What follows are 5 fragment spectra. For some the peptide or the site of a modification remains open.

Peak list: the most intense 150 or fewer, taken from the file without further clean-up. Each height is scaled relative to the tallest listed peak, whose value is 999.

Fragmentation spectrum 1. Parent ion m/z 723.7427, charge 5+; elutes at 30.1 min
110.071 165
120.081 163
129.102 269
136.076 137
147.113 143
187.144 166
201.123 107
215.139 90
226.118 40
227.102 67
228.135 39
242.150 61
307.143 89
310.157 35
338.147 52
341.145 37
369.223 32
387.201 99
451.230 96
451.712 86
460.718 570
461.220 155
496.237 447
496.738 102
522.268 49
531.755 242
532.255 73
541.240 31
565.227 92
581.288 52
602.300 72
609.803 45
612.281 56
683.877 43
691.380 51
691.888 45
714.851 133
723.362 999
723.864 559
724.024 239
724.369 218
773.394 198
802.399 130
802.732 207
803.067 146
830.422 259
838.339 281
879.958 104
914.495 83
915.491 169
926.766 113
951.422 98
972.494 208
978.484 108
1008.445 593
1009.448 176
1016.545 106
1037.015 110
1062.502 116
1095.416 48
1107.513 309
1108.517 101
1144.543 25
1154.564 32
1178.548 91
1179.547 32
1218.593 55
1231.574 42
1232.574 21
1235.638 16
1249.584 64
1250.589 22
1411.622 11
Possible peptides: no reliable match

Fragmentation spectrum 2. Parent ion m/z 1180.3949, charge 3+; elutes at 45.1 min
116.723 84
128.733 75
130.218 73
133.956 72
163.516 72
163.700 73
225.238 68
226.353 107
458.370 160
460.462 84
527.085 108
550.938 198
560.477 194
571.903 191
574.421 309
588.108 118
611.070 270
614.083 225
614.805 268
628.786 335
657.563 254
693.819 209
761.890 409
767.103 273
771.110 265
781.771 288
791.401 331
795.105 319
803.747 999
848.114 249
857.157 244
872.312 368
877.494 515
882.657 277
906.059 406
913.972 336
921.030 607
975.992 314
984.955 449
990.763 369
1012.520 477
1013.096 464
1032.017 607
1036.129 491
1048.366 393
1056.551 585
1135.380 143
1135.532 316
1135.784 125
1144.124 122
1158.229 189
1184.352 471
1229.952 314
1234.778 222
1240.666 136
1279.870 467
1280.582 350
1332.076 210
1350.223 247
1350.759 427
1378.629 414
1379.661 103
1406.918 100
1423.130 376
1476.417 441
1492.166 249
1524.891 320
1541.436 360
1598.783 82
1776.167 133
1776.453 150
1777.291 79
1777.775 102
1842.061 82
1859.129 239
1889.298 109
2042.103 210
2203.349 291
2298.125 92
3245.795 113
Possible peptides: no reliable match

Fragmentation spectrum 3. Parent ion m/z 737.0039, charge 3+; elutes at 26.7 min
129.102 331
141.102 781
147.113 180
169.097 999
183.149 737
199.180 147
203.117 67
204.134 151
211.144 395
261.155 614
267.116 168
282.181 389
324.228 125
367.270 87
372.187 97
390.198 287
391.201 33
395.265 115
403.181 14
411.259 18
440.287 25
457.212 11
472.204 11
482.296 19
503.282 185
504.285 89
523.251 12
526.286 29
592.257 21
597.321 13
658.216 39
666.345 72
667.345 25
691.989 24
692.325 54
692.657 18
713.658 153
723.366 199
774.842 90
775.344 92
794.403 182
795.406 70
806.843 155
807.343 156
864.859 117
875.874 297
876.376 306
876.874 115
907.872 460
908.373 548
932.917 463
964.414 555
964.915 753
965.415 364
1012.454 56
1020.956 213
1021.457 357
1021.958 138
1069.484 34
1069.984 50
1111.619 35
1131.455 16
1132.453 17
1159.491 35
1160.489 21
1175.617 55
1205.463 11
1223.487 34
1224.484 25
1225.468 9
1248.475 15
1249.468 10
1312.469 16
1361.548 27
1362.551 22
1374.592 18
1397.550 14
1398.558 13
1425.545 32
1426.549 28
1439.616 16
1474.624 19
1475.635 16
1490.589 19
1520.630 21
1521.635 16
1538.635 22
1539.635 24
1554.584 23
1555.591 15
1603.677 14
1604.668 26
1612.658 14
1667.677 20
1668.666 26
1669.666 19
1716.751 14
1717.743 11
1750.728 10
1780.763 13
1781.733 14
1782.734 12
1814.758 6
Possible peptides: no peptide assigned

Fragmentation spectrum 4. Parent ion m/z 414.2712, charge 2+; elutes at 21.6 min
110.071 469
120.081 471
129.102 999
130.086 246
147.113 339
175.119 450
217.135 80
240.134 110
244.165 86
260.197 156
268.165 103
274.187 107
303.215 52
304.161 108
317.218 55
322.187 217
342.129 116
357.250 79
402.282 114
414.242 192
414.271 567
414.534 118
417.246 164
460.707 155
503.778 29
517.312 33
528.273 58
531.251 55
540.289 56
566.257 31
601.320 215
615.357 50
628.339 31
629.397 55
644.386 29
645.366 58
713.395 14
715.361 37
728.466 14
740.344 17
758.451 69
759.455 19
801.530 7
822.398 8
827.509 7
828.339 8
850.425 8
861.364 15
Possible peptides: no peptide assigned

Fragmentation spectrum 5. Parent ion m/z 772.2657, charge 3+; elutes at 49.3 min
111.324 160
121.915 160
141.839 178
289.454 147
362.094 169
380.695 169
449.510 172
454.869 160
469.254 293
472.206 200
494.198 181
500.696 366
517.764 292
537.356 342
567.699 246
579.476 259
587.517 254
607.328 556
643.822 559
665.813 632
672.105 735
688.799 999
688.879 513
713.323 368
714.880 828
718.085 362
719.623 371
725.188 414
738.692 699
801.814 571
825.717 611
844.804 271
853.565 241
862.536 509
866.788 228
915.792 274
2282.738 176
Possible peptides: no reliable match

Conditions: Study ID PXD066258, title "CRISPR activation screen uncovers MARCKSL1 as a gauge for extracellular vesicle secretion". Sample organism: Homo sapiens. The study asks how cells balance plasma membrane budding and late endosome fusion in extracellular vesicle release, following up a CRISPRa screen that identified MARCKSL1 as a regulator of CD63 surface display. These runs are gel bands from TurboID proximity biotinylation pull-downs used to find MARCKSL1 interaction partners in human cells. Digestion was done with trypsin. Ion dissociation was performed by HCD.